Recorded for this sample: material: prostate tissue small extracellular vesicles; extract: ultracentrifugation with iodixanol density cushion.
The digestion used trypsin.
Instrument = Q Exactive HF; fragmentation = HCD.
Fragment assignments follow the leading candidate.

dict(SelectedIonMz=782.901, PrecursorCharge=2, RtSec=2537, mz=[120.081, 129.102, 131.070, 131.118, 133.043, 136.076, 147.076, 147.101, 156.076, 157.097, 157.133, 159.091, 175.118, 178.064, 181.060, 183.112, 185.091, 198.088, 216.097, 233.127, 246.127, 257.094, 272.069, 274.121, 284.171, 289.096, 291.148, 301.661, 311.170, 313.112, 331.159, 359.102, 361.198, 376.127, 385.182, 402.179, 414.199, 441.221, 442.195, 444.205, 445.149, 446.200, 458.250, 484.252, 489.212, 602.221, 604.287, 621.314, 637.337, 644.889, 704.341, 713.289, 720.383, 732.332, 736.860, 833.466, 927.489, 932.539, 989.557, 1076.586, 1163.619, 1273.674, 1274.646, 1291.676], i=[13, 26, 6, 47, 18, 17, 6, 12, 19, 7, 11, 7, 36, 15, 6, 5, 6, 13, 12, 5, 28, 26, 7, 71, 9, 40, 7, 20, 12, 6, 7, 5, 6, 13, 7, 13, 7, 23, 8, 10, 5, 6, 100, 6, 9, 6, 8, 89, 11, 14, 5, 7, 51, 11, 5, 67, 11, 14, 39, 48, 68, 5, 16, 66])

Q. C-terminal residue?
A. Arginine (R)

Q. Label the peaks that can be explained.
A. int. GV-CO (129.102), imm C(cam) (133.043), imm Y (136.076), int. GV (157.097), imm W (159.091), y1 (175.118), int. QS-H2O (198.088), int. QS (216.097), a2 (246.127), b2 (274.121), int. C(cam)Q (289.096), int. SSGV (331.159), y2 (361.198), int. C(cam)QS (376.127), b3 (402.179), y3-NH3 (441.221), y3 (458.250), b4 (489.212), y4-NH3 (604.287), y4 (621.314), y11-H2O²⁺ (637.337), a7 (704.341), y5 (720.383), b7 (732.332), y6 (833.466), y7 (932.539), y8 (989.557), y9 (1076.586), y10 (1163.619), y11-H2O (1273.674), y11-NH3 (1274.646), y11 (1291.676)

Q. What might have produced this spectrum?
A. IC(cam)QSSGVIVYPWR
Reliability: almost certain